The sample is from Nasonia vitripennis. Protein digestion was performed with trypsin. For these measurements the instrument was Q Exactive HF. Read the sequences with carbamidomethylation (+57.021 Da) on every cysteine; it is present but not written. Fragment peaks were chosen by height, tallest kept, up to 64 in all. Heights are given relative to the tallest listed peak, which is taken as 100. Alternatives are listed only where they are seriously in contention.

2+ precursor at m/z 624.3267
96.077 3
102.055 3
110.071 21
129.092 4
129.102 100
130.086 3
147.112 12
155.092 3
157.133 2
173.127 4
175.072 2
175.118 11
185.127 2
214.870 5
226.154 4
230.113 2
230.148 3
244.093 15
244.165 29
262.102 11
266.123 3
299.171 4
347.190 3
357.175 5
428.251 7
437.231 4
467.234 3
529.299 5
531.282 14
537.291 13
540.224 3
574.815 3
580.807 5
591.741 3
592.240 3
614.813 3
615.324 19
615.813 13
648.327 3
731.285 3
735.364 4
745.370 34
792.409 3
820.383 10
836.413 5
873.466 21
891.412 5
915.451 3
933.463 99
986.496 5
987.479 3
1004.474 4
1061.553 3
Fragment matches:
ion	m/z
y(1) +K	147.112
y(2) +P	244.165
y(4) +PS	428.251
y(5) +T	529.299
y(7) +SE	745.370
y(8) +K	873.466
y(8)++	437.231
y(10)++ +SL	537.291
y(11)++ +S	580.807
b(2) +SS	175.072
b(3) +S	262.102
b(10)	1004.474
y(1)-H2O	129.102
y(1)-NH3	130.086
y(2)-H2O	226.154
b(3)-H2O	244.093
b(4)-H2O	357.175
b(10)-H2O	986.496
b(10)-NH3	987.479
p-H2O++	615.324
p-NH3++	615.813
immonium E	102.055
Best hit: SSSLKSETPSPK
Confidence: 99%
Alternative assignments: n/a
Molecular formula: C52H90N14O21 | Bonds covered: 9 of 11 | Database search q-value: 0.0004 | Neutral mass: 1246.639 Da